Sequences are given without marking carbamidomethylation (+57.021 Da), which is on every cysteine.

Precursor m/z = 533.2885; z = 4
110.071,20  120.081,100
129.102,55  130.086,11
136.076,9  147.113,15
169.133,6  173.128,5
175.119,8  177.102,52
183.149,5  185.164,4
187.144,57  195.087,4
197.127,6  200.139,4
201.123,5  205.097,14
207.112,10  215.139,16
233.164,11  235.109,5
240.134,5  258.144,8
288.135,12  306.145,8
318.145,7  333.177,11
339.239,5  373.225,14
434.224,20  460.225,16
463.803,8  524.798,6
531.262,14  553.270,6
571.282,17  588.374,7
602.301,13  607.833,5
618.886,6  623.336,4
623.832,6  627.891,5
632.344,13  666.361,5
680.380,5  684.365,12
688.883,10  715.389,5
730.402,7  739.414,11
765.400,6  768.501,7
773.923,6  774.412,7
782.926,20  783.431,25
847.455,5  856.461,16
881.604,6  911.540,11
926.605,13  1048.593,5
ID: GFTLFSTLTNHKVIHTGEK [99%]
Modified residues: none
Formula: C97H152N26O28
Mass error: -1.0 ppm
Share of listed intensity explained: 73%
Neutral mass: 2129.125 Da
Residues the ladder does not order: G1-F2, T9-N10, H11-K12, G17-E18
Fragment ions: 120.08 is F immonium | 187.14 is int(TL-CO) | 129.10 is y1-H2O | 177.10 is a2 | 783.43 is y7 | 434.22 is y4 | 110.07 is H immonium | 782.93 is y14++ | 571.28 is y5 | 856.46 is y15++ | 215.14 is int(TL) | 147.11 is y1 | 205.10 is b2 | 632.34 is y11++ | 288.14 is b3-H2O | 684.37 is y6 | 739.41 is y13++ | 130.09 is y1-NH3 | 333.18 is y3 | 688.88 is y12++ | 207.11 is int(FS-CO) | 258.14 is y2-H2O | 306.15 is b3 | 774.41 is y14-NH3++ | 730.40 is y13-H2O++ | 553.27 is y5-H2O | 197.13 is int(TL-H2O) | 623.83 is y11-NH3++ | 773.92 is y14-H2O++ | 524.80 is y9++ | 1048.59 is y9 | 847.46 is y15-H2O++ | 235.11 is int(FS) | 666.36 is y6-H2O | 623.34 is y11-H2O++

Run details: Which fragmentation method? HCD. Origin: chemical peptide synthesis.